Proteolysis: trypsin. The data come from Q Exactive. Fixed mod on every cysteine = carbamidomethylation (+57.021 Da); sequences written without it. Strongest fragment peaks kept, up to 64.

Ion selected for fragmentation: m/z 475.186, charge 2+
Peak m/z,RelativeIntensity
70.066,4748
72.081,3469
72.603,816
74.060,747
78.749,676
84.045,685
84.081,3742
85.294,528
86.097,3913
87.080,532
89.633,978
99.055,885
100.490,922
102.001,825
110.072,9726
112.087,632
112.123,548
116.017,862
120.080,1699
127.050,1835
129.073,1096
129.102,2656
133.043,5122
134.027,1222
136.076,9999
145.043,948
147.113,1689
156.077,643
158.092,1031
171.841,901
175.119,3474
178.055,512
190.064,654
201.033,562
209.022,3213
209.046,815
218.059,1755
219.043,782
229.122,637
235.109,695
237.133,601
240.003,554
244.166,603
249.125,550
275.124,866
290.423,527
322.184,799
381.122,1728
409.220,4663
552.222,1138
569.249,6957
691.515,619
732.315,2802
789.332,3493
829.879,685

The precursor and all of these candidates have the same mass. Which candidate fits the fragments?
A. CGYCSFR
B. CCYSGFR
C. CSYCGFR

A

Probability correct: 0.99
Fragment matches: 112.087 -> imm(R-NH3) | 120.080 -> imm(F) | 133.043 -> a1+ | 136.076 -> imm(Y) | 158.092 -> y1-NH3+ | 175.119 -> y1+ | 190.064 -> a2+ | 218.059 -> b2+ | 235.109 -> internal-SF | 322.184 -> y2+ | 381.122 -> b3+ | 409.220 -> y3+ | 552.222 -> y4-NH3+ | 569.249 -> y4+ | 732.315 -> y5+ | 789.332 -> y6+